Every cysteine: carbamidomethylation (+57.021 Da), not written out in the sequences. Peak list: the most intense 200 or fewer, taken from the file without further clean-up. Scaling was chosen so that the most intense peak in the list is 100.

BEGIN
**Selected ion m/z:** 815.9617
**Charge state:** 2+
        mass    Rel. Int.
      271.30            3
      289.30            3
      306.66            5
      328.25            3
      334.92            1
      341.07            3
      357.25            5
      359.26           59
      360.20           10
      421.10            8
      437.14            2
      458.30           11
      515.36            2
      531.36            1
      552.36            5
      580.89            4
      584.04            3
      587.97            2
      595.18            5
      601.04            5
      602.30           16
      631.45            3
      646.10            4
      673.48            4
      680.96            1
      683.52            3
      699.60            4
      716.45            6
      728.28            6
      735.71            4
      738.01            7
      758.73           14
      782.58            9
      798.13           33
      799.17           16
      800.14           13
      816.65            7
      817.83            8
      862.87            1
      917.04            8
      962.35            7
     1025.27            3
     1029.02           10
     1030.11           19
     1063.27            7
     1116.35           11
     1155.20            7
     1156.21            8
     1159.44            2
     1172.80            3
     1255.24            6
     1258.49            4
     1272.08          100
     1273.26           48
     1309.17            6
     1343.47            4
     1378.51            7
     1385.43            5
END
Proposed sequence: FIVDQTQTPNLKVK
Certainty: good
Modified residues: none
Theoretical neutral mass: 1629.9090 Da
Precursor error: -0.1 ppm
Matched intensity: 6%
Backbone bonds with an ion: 2 of 13
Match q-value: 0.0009
Organism: Homo sapiens
Neutral mass: 1629.909 Da
Stretches of unproven order: F1-P9, N10-K12, V13-K14
Peak labels:
b9 1030.11
a10 1116.35
b12 1385.43

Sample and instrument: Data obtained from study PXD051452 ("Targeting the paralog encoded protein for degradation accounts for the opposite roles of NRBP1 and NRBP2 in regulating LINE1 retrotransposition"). Species of origin: Homo sapiens. The sample: strain: MCF-7; material: cells; extract: immunoprecipitate, in-gel trypsin digest. Proteins were cut into peptides with trypsin. Fragment tolerance: 0.5 m/z.